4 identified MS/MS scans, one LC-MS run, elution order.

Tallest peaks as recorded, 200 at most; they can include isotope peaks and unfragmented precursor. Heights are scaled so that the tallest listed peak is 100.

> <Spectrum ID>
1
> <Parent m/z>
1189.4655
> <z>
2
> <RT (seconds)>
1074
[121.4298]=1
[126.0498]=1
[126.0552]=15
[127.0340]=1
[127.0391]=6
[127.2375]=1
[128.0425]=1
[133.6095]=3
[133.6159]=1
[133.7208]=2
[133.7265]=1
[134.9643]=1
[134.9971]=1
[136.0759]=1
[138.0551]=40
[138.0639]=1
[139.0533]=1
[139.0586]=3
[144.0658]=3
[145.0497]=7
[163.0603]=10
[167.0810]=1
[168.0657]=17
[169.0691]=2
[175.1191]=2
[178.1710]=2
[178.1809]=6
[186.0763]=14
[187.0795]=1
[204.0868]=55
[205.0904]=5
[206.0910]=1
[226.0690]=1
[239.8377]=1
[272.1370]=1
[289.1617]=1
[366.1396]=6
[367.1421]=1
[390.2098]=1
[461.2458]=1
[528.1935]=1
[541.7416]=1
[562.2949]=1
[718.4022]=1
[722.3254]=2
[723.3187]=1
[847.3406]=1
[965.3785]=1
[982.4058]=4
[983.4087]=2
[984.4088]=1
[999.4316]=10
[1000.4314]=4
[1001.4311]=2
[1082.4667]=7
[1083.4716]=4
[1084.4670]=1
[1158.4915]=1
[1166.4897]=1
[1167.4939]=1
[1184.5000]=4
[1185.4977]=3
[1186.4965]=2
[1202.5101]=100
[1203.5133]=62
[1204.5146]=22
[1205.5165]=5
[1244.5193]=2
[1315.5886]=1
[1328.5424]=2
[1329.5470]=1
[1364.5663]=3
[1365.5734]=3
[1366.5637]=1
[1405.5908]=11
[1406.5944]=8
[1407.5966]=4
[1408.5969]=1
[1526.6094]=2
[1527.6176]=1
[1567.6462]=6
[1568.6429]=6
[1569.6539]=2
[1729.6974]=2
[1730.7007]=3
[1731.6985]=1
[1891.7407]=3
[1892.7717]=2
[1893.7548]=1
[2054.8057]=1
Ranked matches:
1. YNC[Carbamidomethyl]TATNR carrying about 1378 Da of N-glycan of unsettled composition, 90%
Measured neutral mass: 2376.916 Da
Ions assigned: 136.0759 is immonium Y, 138.0551 is HexNAc fragment oxonium, 139.0586 is HexNAc fragment oxonium M+1, 144.0658 is HexNAc fragment oxonium, 168.0657 is HexNAc-2H2O oxonium, 169.0691 is HexNAc-2H2O oxonium M+1, 175.1191 is y1+, 186.0763 is HexNAc-H2O oxonium, 187.0795 is HexNAc-H2O oxonium M+1, 204.0868 is HexNAc oxonium, 205.0904 is HexNAc oxonium M+1, 366.1396 is HexHexNAc oxonium, 367.1421 is HexHexNAc oxonium M+1, 390.2098 is y3+, 461.2458 is y4+, 562.2949 is y5+, 722.3254 is y6+, 999.4316 is Y0+, 1000.4314 is Y0+ M+1, 1001.4311 is Y0+ M+2, 1202.5101 is Y1+, 1203.5133 is Y1+ M+1, 1204.5146 is Y1+ M+2, 1205.5165 is Y1+ M+3, 1405.5908 is Y2+, 1406.5944 is Y2+ M+1, 1407.5966 is Y2+ M+2, 1408.5969 is Y2+ M+3, 1567.6462 is Y3+, 1568.6429 is Y3+ M+1, 1569.6539 is Y3+ M+2, 1729.6974 is Y4+, 1730.7007 is Y4+ M+1, 1731.6985 is Y4+ M+2, 1891.7407 is Y5+

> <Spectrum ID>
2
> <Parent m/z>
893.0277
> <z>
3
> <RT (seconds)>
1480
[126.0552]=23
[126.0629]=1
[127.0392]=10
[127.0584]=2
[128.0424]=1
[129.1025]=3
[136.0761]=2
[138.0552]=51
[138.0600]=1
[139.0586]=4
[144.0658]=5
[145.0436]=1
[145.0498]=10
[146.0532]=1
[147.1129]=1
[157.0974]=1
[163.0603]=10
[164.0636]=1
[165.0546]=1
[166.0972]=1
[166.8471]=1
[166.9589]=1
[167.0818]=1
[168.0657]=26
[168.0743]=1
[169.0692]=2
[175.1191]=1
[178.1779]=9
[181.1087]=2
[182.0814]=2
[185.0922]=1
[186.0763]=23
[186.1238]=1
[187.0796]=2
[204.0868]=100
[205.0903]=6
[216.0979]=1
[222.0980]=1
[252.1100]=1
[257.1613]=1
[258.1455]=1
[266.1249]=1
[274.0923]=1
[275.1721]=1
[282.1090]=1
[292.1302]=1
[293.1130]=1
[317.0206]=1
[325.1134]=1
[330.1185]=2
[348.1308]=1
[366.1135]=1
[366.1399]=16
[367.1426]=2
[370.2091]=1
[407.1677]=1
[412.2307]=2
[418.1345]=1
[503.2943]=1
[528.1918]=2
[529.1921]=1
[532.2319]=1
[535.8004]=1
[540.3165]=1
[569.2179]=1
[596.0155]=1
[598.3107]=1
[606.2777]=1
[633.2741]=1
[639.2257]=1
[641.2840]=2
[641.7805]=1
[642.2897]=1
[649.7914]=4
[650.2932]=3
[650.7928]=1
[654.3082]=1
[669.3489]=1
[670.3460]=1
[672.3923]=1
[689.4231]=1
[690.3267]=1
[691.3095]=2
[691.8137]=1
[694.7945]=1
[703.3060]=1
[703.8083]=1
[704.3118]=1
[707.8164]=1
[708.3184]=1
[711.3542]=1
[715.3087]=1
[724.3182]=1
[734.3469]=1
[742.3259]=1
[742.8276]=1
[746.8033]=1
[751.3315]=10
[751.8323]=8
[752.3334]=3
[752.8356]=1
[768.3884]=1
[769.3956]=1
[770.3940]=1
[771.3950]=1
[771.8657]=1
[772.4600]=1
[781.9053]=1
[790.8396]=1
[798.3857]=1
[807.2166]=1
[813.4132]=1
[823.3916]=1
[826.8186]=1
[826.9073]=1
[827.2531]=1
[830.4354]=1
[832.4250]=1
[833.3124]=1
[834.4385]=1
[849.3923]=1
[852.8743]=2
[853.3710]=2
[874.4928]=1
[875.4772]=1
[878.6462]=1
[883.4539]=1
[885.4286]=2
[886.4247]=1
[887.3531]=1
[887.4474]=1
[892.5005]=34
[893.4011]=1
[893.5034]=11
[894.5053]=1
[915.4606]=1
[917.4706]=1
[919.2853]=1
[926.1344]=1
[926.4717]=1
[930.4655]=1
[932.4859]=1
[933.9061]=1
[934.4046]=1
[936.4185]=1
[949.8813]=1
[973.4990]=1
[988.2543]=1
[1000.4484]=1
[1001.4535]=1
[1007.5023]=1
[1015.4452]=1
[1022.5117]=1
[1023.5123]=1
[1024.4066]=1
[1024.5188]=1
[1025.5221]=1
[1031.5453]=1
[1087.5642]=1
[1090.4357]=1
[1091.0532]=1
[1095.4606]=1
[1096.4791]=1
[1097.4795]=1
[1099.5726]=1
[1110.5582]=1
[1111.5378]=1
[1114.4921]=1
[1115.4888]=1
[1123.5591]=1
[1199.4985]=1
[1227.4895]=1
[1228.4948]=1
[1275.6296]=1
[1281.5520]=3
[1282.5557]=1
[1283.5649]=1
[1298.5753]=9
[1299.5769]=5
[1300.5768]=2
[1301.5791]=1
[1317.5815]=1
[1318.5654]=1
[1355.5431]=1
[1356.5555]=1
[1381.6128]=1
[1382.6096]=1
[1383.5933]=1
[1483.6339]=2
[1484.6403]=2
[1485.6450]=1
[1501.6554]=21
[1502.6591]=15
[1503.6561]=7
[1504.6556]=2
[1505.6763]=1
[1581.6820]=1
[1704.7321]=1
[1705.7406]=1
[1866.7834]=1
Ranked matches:
1. SPN[Glycan:HexNAc2Hex6]DSEAWHQK, 90%
Mods: an N-glycan of composition HexNAc2Hex6 on N3; Molecular formula: C107H165N19O60; Calculated mass: 2676.0444 Da; Bonds covered: 6 of 10; Organism: Mus musculus; Measured neutral mass: 2676.061 Da
Ions assigned: 129.1025 is y1-H2O+, 138.0552 is HexNAc fragment oxonium, 139.0586 is HexNAc fragment oxonium M+1, 144.0658 is HexNAc fragment oxonium, 157.0974 is a2+, 168.0657 is HexNAc-2H2O oxonium, 169.0692 is HexNAc-2H2O oxonium M+1, 186.0763 is HexNAc-H2O oxonium, 187.0796 is HexNAc-H2O oxonium M+1, 204.0868 is HexNAc oxonium, 205.0903 is HexNAc oxonium M+1, 257.1613 is y2-H2O+, 266.1249 is internal-HQ, 275.1721 is y2+, 366.1399 is HexHexNAc oxonium, 367.1426 is HexHexNAc oxonium M+1, 412.2307 is y3+, 528.1918 is Hex2HexNAc oxonium, 529.1921 is Hex2HexNAc oxonium M+1, 598.3107 is y4+, 649.7914 is Y0++, 650.2932 is Y0++ M+1, 650.7928 is Y0++ M+2, 669.3489 is y5+, 670.3460 is y5+ M+1, 751.3315 is Y1++, 751.8323 is Y1++ M+1, 752.3334 is Y1++ M+2, 752.8356 is Y1++ M+3, 852.8743 is Y2++, 853.3710 is Y2++ M+1, 885.4286 is y7+, 886.4247 is y7+ M+1, 933.9061 is Y3++, 934.4046 is Y3++ M+1, 1000.4484 is y8+, 1001.4535 is y8+ M+1, 1096.4791 is y9-H2O+, 1097.4795 is y9-H2O+ M+1, 1298.5753 is Y0+, 1299.5769 is Y0+ M+1, 1300.5768 is Y0+ M+2, 1301.5791 is Y0+ M+3, 1501.6554 is Y1+, 1502.6591 is Y1+ M+1, 1503.6561 is Y1+ M+2, 1504.6556 is Y1+ M+3, 1704.7321 is Y2+, 1705.7406 is Y2+ M+1

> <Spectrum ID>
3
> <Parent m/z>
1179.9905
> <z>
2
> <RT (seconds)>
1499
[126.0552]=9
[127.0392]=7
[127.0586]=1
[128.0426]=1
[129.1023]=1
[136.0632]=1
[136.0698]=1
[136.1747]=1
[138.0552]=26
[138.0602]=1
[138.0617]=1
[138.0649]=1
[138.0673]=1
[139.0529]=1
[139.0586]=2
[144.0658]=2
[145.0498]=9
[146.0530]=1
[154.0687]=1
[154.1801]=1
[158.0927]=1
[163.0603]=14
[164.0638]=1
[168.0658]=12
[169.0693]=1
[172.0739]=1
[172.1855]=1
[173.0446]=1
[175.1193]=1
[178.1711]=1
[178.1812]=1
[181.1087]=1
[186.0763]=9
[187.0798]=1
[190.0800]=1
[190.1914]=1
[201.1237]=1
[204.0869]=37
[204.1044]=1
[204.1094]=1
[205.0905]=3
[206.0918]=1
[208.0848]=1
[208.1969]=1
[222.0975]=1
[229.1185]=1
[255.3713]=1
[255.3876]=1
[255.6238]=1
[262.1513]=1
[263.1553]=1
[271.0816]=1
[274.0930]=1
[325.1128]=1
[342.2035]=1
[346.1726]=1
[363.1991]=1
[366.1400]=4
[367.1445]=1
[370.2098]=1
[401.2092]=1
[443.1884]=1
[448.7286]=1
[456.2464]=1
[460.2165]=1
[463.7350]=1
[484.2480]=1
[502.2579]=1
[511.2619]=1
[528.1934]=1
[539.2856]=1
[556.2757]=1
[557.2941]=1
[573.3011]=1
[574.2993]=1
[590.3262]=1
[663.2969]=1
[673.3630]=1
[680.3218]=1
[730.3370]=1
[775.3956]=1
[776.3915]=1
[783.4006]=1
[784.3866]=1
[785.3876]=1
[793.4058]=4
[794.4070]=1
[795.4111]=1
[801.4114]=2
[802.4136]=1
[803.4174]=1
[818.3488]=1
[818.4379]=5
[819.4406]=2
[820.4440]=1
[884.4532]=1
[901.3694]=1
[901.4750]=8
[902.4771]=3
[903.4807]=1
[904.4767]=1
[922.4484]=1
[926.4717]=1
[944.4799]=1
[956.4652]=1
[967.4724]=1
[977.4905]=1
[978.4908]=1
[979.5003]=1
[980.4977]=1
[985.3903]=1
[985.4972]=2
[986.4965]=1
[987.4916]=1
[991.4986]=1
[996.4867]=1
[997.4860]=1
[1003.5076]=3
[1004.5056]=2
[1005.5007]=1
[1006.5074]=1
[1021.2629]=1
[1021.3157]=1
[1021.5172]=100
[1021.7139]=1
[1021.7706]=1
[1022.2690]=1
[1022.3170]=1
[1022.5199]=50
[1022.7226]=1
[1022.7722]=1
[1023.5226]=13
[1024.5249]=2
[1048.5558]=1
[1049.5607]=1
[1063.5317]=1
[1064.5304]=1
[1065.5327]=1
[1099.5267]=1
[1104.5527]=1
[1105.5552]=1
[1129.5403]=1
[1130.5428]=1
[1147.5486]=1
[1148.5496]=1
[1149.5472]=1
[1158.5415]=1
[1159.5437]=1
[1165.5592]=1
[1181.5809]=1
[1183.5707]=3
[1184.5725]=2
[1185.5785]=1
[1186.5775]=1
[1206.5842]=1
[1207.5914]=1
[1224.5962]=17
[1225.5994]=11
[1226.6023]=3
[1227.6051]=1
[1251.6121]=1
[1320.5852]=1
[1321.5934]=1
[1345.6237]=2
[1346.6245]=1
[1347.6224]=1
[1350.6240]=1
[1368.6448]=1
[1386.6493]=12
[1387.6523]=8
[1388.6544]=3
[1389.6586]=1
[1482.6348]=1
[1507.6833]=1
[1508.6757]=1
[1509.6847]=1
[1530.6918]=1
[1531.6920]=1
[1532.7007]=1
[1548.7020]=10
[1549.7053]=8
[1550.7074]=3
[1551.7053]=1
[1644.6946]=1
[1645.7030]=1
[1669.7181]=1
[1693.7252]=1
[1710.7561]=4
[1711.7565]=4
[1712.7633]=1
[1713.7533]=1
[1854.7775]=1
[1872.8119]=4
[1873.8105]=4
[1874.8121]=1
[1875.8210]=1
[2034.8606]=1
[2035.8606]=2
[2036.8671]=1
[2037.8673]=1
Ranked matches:
1. VELN[Glycan:HexNAc2Hex7]TSR, 90%
Mods: an N-glycan of composition HexNAc2Hex7 on N4; Molecular formula: C91H155N13O58; Calculated mass: 2357.9579 Da; Bonds covered: 2 of 6; Measured neutral mass: 2357.966 Da
Ions assigned: 138.0552 is HexNAc fragment oxonium, 144.0658 is HexNAc fragment oxonium, 168.0658 is HexNAc-2H2O oxonium, 169.0693 is HexNAc-2H2O oxonium M+1, 175.1193 is y1+, 186.0763 is HexNAc-H2O oxonium, 187.0798 is HexNAc-H2O oxonium M+1, 204.0869 is HexNAc oxonium, 205.0905 is HexNAc oxonium M+1, 206.0918 is HexNAc oxonium M+2, 229.1185 is b2+, 366.1400 is HexHexNAc oxonium, 367.1445 is HexHexNAc oxonium M+1, 818.4379 is Y0+, 819.4406 is Y0+ M+1, 820.4440 is Y0+ M+2, 1021.5172 is Y1+, 1224.5962 is Y2+, 1225.5994 is Y2+ M+1, 1226.6023 is Y2+ M+2, 1227.6051 is Y2+ M+3, 1386.6493 is Y3+, 1387.6523 is Y3+ M+1, 1388.6544 is Y3+ M+2, 1389.6586 is Y3+ M+3, 1548.7020 is Y4+, 1549.7053 is Y4+ M+1, 1550.7074 is Y4+ M+2, 1551.7053 is Y4+ M+3, 1710.7561 is Y5+, 1711.7565 is Y5+ M+1, 1712.7633 is Y5+ M+2, 1713.7533 is Y5+ M+3

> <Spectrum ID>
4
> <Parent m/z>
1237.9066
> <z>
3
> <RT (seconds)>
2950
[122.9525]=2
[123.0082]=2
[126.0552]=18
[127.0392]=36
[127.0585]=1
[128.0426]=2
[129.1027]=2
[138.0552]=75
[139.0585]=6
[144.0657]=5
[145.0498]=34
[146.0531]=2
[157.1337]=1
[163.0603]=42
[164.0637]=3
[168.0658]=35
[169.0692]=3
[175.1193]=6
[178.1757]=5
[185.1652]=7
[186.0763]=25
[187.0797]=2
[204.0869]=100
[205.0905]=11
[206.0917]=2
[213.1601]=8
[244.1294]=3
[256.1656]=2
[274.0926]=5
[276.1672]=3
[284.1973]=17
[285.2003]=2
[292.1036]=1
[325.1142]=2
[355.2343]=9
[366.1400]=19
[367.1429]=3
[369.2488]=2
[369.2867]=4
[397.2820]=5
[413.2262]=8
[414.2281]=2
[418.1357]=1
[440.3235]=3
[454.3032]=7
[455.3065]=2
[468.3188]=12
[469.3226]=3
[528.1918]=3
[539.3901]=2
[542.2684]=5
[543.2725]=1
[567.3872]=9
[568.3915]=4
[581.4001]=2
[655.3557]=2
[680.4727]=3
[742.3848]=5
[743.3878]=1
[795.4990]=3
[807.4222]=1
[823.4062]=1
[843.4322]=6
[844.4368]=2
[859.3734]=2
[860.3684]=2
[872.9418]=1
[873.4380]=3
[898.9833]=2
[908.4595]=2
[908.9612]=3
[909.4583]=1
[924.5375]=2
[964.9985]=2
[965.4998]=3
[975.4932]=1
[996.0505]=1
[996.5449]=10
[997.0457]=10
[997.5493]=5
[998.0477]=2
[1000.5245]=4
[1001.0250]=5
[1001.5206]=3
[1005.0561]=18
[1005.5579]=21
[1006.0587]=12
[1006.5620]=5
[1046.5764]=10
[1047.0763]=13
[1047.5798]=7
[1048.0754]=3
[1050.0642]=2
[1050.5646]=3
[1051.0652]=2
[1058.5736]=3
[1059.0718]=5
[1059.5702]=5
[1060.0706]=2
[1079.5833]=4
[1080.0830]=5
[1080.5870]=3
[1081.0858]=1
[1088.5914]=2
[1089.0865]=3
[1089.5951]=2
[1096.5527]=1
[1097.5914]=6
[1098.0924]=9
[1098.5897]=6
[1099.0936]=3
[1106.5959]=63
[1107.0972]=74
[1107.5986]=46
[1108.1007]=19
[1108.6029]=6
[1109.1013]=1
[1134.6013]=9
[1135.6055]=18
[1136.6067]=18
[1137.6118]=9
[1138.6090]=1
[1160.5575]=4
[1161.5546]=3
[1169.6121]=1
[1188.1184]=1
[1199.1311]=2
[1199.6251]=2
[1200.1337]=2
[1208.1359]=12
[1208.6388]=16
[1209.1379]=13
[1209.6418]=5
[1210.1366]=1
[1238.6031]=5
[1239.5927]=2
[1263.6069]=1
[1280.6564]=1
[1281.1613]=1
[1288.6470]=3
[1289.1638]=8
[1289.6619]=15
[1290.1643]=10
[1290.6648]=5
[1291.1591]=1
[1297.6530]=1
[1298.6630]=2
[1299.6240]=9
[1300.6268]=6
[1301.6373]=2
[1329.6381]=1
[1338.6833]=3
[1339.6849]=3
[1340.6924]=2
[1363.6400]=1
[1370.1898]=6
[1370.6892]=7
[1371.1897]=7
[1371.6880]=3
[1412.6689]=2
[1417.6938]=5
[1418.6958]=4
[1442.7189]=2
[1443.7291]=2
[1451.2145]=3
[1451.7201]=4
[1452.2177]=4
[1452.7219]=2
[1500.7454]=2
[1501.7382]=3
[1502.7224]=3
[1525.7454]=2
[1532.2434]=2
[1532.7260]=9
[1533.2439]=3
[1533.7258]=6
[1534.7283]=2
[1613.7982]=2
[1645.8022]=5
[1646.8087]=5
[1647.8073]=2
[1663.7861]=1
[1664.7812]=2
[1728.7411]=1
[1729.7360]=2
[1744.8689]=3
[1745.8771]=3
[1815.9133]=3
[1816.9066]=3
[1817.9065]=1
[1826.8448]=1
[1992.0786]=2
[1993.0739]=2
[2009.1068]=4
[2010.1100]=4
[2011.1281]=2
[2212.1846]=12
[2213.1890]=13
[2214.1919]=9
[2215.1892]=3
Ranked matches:
1. LVAIAVIDEKNTSLEHTR plus an N-glycan near 1703 Da; its composition is open, 90%
Measured neutral mass: 3710.698 Da
Ions assigned: 138.0552 is HexNAc fragment oxonium, 139.0585 is HexNAc fragment oxonium M+1, 144.0657 is HexNAc fragment oxonium, 168.0658 is HexNAc-2H2O oxonium, 169.0692 is HexNAc-2H2O oxonium M+1, 175.1193 is y1+, 185.1652 is a2+, 186.0763 is HexNAc-H2O oxonium, 187.0797 is HexNAc-H2O oxonium M+1, 204.0869 is HexNAc oxonium, 205.0905 is HexNAc oxonium M+1, 206.0917 is HexNAc oxonium M+2, 213.1601 is b2+, 256.1656 is internal-AIA, 276.1672 is y2+, 284.1973 is b3+, 285.2003 is b3+ M+1, 355.2343 is internal-VAIA, 366.1400 is HexHexNAc oxonium, 367.1429 is HexHexNAc oxonium M+1, 369.2867 is a4+, 397.2820 is b4+, 413.2262 is y3+, 414.2281 is y3+ M+1, 440.3235 is a5+, 468.3188 is b5+, 469.3226 is b5+ M+1, 528.1918 is Hex2HexNAc oxonium, 539.3901 is a6+, 542.2684 is y4+, 543.2725 is y4+ M+1, 567.3872 is b6+, 568.3915 is b6+ M+1, 655.3557 is y5+, 680.4727 is b7+, 742.3848 is y6+, 743.3878 is y6+ M+1, 795.4990 is b8+, 843.4322 is y7+, 844.4368 is y7+ M+1, 898.9833 is y16++, 924.5375 is b9+, 1005.0561 is Y0++, 1005.5579 is Y0++ M+1, 1006.0587 is Y0++ M+2, 1006.5620 is Y0++ M+3, 1106.5959 is Y1++, 1107.0972 is Y1++ M+1, 1107.5986 is Y1++ M+2, 1108.1007 is Y1++ M+3, 1208.1359 is Y2++, 1208.6388 is Y2++ M+1, 1209.1379 is Y2++ M+2, 1209.6418 is Y2++ M+3, 1289.1638 is Y3++, 1289.6619 is Y3++ M+1, 1290.1643 is Y3++ M+2, 1290.6648 is Y3++ M+3, 1370.1898 is Y4++, 1370.6892 is Y4++ M+1, 1371.1897 is Y4++ M+2, 1371.6880 is Y4++ M+3, 1442.7189 is y12+, 1443.7291 is y12+ M+1, 1451.2145 is Y5++, 1451.7201 is Y5++ M+1, 1452.2177 is Y5++ M+2, 1452.7219 is Y5++ M+3, 2009.1068 is Y0+, 2010.1100 is Y0+ M+1, 2011.1281 is Y0+ M+2, 2212.1846 is Y1+, 2213.1890 is Y1+ M+1, 2214.1919 is Y1+ M+2, 2215.1892 is Y1+ M+3

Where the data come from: Proteins reduced (DTT), alkylated (iodoacetamide), trypsin digested twice, desalted on C18/HLB; intact glycopeptides enriched by Oasis MAX and/or ZIC-HILIC in different orders; some treated with exoglycosidases; LC-MS/MS on Orbitrap Fusion Lumos with stepped collision energy. The sample was digested using trypsin. Recorded with HCD fragmentation (instrument: Orbitrap Fusion Lumos).